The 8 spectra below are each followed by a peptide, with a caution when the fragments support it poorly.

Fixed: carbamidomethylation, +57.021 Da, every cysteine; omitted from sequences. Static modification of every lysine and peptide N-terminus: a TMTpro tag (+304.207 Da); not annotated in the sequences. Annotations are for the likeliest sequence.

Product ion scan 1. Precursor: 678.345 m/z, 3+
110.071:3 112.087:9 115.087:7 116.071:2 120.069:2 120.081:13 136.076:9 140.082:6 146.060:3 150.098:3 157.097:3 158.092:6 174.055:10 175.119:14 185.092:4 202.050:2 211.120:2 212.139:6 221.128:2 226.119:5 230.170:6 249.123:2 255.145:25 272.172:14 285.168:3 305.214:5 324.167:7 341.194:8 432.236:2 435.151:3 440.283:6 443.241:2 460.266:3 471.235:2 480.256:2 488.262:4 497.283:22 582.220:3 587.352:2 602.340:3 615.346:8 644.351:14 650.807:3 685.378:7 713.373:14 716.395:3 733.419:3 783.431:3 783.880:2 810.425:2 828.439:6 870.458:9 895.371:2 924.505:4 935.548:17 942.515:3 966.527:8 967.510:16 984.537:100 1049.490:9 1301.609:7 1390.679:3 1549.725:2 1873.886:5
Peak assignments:
mz,ion
112.087,imm(R-17)
120.081,imm(F)
136.076,imm(Y)
157.097,internal PS-28
158.092,y1-17
175.119,y1
185.092,internal PS
221.128,internal FT-28
226.119,internal PQ
249.123,internal FT
255.145,y2-17
272.172,y2
305.214,tag ion
341.194,internal PSR
435.151,internal TW[Dioxidation]D
440.283,a1
480.256,y4-17
488.262,internal PSRF
497.283,y4
582.220,internal FTW[Dioxidation]D
587.352,a2
615.346,b2
644.351,y5
650.807,y10-17(2+)
713.373,internal PSRFPQ
716.395,b3
783.431,y6-17
870.458,y7-17
966.527,y8-18
967.510,y8-17
984.537,y8
1049.490,b5
Interpretation: YFTW[Dioxidation]DPSRFPQPR [highly likely, 90%]
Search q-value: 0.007
From protein: Neutral alpha-glucosidase AB (GANAB, Q14697)
Protein's organism: Homo sapiens
Neutral mass: 2032.013 Da

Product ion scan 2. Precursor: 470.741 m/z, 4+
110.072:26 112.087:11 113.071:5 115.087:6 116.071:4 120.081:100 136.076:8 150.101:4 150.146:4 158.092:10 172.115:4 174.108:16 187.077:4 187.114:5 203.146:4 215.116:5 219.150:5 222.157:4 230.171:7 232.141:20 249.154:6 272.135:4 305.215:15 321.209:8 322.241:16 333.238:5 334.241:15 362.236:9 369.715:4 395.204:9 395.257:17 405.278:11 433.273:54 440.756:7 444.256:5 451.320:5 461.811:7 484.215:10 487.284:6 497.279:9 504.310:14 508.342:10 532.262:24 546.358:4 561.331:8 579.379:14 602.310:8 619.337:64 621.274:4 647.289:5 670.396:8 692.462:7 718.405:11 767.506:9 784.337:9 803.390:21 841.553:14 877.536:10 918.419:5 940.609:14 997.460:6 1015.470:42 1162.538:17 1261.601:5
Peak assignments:
mz,ion
110.072,imm(H)
112.087,imm(R-17)
120.081,imm(F)
158.092,y1-17
215.116,y2-17
232.141,y2
272.135,internal DR
305.215,tag ion
405.278,a1
433.273,b1
484.215,internal PDRD
487.284,b2-17
504.310,b2
532.262,y4
602.310,b3-17
619.337,b3
647.289,y5
718.405,b4
784.337,internal PDRDH[Oxidation]F
803.390,y6
918.419,y7
997.460,y8-18
1015.470,y8
1162.538,y9
1261.601,y10
Interpretation: QADVFPDRDH[Oxidation]FGR [about even, 50%]
Neutral mass: 1878.935 Da

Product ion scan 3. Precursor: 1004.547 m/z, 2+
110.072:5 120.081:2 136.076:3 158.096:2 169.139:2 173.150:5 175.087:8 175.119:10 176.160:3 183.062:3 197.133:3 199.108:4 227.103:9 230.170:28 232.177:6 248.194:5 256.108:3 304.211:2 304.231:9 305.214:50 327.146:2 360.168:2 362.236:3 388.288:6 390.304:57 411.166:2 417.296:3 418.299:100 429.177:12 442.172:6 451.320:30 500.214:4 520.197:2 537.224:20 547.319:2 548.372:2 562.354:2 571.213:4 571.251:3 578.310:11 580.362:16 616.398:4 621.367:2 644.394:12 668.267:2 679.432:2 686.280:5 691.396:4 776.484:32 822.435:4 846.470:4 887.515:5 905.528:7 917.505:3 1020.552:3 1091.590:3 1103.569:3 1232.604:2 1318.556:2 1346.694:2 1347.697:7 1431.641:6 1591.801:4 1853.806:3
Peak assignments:
mz,ion
199.108,internal PE-28
227.103,internal PE
305.214,tag ion
390.304,a1
411.166,internal PEW[Oxidation]-18
418.299,b1
429.177,internal PEW[Oxidation]
451.320,y1
500.214,internal PEW[Oxidation]A
562.354,y2-18
571.251,internal PEW[Oxidation]AA
580.362,y2
616.398,a3
644.394,b3
679.432,y3
686.280,internal PEW[Oxidation]AAD
776.484,y4
846.470,b4
887.515,y5-18
905.528,y5
917.505,b5
1020.552,y6
1091.590,y7
1103.569,b7
1232.604,b8
1346.694,y9-18
Interpretation: LPEW[Oxidation]AADEPVEK [highly likely, 90%]
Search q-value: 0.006
From protein: Aldehyde dehydrogenase, dimeric NADP-preferring (ALDH3A1, P30838)
Protein's organism: Homo sapiens
Neutral mass: 2007.079 Da

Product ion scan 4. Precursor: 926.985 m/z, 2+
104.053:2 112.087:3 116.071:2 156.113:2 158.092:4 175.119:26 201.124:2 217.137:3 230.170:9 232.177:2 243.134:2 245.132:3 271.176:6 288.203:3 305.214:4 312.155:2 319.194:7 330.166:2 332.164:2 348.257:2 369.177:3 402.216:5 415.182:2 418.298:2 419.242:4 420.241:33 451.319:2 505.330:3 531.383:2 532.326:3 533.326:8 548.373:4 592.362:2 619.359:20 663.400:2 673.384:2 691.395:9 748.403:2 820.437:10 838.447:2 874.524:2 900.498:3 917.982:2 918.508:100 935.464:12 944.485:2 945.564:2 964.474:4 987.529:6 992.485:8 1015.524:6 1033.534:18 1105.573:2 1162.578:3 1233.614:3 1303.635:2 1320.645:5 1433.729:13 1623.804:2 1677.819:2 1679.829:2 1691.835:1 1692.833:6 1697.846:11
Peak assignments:
mz,ion
104.053,imm(M)
112.087,imm(R-17)
158.092,y1-17
175.119,y1
201.124,internal LS
217.137,internal LM-28
243.134,internal LE
245.132,internal LM
271.176,y2-17
288.203,y2
305.214,tag ion
312.155,internal LES-18
330.166,internal LES
332.164,internal SLM
402.216,y3-17
415.182,internal EN[Deamidated]GL
419.242,y3
420.241,b1
505.330,a2
532.326,y4
533.326,b2
592.362,a3
619.359,y5
663.400,a4
673.384,b4-18
691.395,b4
748.403,y6
820.437,b5
900.498,y8-18
917.982,parent-18(2+)
918.508,y8
935.464,b6
992.485,b7
1015.524,y9-18
1033.534,y9
1105.573,b8
1162.578,y10
1233.614,y11
1303.635,b10-18
1320.645,y12
1433.729,y13
Interpretation: DLSAEN[Deamidated]GLESLMLR [almost certain, 99%]
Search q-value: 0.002
From protein: Carboxypeptidase D (CPD, O75976)
Protein's organism: Homo sapiens
Neutral mass: 1851.955 Da

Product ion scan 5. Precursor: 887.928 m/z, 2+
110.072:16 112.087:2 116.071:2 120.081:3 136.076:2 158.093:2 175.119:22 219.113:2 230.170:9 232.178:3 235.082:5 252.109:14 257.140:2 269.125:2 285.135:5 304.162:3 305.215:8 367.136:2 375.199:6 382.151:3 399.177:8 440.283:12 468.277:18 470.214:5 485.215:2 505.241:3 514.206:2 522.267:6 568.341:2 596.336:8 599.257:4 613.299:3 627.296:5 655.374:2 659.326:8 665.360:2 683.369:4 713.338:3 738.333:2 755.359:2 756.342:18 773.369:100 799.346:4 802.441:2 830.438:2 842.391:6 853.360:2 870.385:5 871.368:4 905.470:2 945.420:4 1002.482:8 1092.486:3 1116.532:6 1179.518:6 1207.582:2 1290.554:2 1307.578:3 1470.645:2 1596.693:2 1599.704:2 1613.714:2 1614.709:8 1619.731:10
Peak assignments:
mz,ion
110.072,imm(H)
112.087,imm(R-17)
120.081,imm(F)
136.076,imm(Y)
158.093,y1-17
175.119,y1
219.113,internal FA
252.109,internal NH
257.140,internal HF-28
285.135,internal HF
304.162,y2
305.215,tag ion
367.136,internal N[Deamidated]NH
375.199,y3
399.177,internal NHF
440.283,a1
468.277,b1
470.214,internal NHFA
485.215,internal HFAE
505.241,y4-17
514.206,internal N[Deamidated]NHF
522.267,y4
568.341,a2
596.336,b2
627.296,b8(2+)
655.374,a3
659.326,y5
665.360,b3-18
683.369,b3
755.359,y6-18
756.342,y6-17
773.369,y6
802.441,a4
830.438,b4
870.385,y7-18
871.368,y7-17
945.420,y8
1002.482,b6
1092.486,y9
1116.532,b7
1179.518,y10
1290.554,y11-17
1307.578,y11
Interpretation: YQSFGN[Deamidated]NHFAER [almost certain, 99%]
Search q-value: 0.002
From protein: UDP-glucuronosyltransferase 1A6 (UGT1A6, P19224)
Protein's organism: Homo sapiens
Neutral mass: 1773.841 Da

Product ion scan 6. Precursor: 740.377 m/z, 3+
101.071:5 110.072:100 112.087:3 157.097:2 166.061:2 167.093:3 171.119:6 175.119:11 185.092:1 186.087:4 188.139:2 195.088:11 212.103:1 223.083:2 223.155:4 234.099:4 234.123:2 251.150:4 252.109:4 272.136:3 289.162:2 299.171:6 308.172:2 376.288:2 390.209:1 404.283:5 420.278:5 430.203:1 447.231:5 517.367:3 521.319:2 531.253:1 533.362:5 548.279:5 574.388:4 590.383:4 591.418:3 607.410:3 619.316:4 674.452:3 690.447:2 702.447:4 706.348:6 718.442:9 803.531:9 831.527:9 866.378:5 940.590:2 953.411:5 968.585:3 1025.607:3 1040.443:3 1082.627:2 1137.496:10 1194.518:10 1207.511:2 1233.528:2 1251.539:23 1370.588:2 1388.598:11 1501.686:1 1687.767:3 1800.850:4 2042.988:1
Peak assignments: no ion series assigned
Interpretation: no reliable match
Neutral mass: 2218.109 Da

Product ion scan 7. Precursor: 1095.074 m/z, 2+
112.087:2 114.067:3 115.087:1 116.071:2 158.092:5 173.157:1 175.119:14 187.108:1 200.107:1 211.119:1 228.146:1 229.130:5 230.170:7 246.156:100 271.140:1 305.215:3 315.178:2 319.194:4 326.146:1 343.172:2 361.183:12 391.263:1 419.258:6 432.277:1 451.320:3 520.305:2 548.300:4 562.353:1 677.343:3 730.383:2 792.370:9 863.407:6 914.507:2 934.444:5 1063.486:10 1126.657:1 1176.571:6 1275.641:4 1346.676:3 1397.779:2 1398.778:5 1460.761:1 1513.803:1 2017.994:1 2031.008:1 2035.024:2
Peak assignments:
mz,ion
112.087,imm(R-17)
158.092,y1-17
175.119,y1
228.146,y2-18
229.130,y2-17
246.156,y2
271.140,internal AQA
305.215,tag ion
343.172,y3-18
361.183,y3
391.263,a1
419.258,b1
520.305,a2
548.300,b2
677.343,b3
730.383,y7
792.370,b4
863.407,b5
914.507,y9
934.444,b6
1063.486,b7
1126.657,y11
1176.571,b8
1275.641,b9
1346.676,b10
1397.779,y14
Interpretation: NEEDAAELVALAQAVN[Deamidated]AR [almost certain, 99%]
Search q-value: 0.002
From protein: Ubiquitin-like modifier-activating enzyme 1 (UBA1, P22314)
Protein's organism: Homo sapiens
Neutral mass: 2188.133 Da

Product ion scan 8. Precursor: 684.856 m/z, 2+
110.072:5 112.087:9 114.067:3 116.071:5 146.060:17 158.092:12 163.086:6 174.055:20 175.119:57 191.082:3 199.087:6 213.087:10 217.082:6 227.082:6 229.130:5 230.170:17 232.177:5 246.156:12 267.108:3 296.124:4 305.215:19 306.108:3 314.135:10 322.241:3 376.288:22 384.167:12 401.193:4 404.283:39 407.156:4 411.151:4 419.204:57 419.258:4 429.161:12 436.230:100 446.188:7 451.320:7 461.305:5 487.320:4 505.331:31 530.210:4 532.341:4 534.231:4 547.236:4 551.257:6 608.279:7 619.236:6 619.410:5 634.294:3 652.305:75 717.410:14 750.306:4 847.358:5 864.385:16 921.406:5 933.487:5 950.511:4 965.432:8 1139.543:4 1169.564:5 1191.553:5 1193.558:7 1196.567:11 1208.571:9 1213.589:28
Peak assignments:
mz,ion
112.087,imm(R-17)
158.092,y1-17
175.119,y1
213.087,internal PD
217.082,internal DT
229.130,y2-17
246.156,y2
296.124,internal TPD-18
305.215,tag ion
306.108,internal DW[Trp->Kynurenin]
314.135,internal TPD
376.288,a1
384.167,y6(2+)
404.283,b1
407.156,internal TDW[Trp->Kynurenin]
419.204,y3-17
429.161,internal PDTD
436.230,y3
487.320,b2-18
505.331,b2
534.231,y4-17
551.257,y4
619.236,internal PDTDW[Trp->Kynurenin]
634.294,y5-18
652.305,y5
717.410,b4
750.306,y6-17
847.358,y7-17
864.385,y7
933.487,b6
965.432,y8
Interpretation: VTPDTDW[Trp->Kynurenin]AR [highly likely, 90%]
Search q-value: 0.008
From protein: ATP-citrate synthase (ACLY, P53396)
Protein's organism: Homo sapiens
Neutral mass: 1367.697 Da

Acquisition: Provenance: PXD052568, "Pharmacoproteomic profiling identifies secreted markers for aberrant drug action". Derived from Homo sapiens. The study profiled the effects of 46 drugs and 8 tool compounds with different levels of liver-injury concern on the secretome of HepaRG hepatocyte-like cells, using TMT-based proteomics. Intracellular thermal proteome profiling was used to link dysregulated mechanisms to extracellular markers. Proteins were digested with trypsin.